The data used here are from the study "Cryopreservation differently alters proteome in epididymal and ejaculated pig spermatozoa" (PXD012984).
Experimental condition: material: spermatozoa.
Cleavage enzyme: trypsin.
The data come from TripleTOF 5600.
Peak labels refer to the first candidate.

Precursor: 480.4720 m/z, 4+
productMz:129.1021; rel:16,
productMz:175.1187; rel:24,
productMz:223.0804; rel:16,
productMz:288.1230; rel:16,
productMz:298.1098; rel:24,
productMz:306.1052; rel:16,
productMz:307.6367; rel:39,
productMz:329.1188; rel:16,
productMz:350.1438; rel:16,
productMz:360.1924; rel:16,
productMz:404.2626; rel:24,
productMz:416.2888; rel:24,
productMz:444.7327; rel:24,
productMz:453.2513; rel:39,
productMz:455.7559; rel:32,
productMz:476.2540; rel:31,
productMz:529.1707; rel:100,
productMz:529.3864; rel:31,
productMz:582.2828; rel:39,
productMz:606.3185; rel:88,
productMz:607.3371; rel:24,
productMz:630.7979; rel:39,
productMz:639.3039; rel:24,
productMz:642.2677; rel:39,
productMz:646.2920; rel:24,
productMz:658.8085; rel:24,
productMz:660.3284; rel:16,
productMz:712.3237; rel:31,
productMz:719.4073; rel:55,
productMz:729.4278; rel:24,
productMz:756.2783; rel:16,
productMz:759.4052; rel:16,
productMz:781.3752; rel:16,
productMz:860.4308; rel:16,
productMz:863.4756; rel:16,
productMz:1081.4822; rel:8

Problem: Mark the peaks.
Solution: 175.1187 is y1; 404.2626 is y3; 606.3185 is y5; 719.4073 is y6; 453.2513 is y7(2+); 582.2828 is y9(2+); 639.3039 is y10(2+); 529.1707 is b4; 642.2677 is b5; 444.7327 is y7-17(2+); 630.7979 is y10-17(2+); 350.1438 is b3-64

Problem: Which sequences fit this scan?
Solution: M[Oxidation]HEDINEEWISDKTR (firm, 99%)

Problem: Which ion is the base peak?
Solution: That's b4 at m/z 529.1707, in other words the first 4 residues (MHED), charge 1+.